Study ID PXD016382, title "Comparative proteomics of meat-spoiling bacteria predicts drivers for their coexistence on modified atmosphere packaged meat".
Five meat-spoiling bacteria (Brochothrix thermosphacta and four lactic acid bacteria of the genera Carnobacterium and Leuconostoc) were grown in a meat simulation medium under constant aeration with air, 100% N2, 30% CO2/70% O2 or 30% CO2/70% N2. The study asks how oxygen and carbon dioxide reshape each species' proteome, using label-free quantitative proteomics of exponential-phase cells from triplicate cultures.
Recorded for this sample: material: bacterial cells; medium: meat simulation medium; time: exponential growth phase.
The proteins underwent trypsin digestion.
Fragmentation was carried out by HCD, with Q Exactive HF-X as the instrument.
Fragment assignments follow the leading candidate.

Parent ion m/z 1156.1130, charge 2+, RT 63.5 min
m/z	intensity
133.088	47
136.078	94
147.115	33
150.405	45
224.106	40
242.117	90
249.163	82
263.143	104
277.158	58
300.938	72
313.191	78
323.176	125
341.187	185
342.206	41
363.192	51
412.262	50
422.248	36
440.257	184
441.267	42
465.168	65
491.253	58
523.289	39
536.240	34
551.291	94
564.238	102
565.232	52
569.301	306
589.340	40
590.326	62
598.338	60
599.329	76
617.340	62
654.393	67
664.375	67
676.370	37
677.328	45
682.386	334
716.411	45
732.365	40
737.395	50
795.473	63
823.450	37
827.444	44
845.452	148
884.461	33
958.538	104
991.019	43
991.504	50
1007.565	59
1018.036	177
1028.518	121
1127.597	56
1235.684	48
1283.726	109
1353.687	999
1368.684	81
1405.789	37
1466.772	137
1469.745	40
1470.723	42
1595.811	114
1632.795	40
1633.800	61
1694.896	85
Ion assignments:
147.115	y1 +K
363.192	y3 +SE
491.253	y4 +Q
590.326	y5 +V
737.395	y6 +F
884.461	y7 +F
1028.518	y9 +GS
1127.597	y10 +V
1353.687	y12 +PE
1466.772	y13 +I
1595.811	y14 +E
1694.896	y15 +V
1018.036	y19^2
277.158	b2 +IY
617.340	b6
716.411	b7 +V
845.452	b8 +E
958.538	b9 +I
599.329	b6-H2O
827.444	b8-H2O
249.163	a2
589.340	a6
224.106	internal PGS-H2O
242.117	internal PGS
341.187	internal PGSV
342.206	internal VEI
440.257	internal PGSVV
569.301	internal PGSVVE
136.078	imm. Y
Peptide: IYPGSVVEIPEVGSFFVQSEK (confident)
Modifications: none | Elemental formula: C108H163N23O33 | Calculated monoisotopic mass: 2310.1784 Da | Bonds covered: 13 of 20 | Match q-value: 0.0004 | Stretches of unproven order: I1-Y2, P3-V6, P10-E11, G13-S14, S19-E20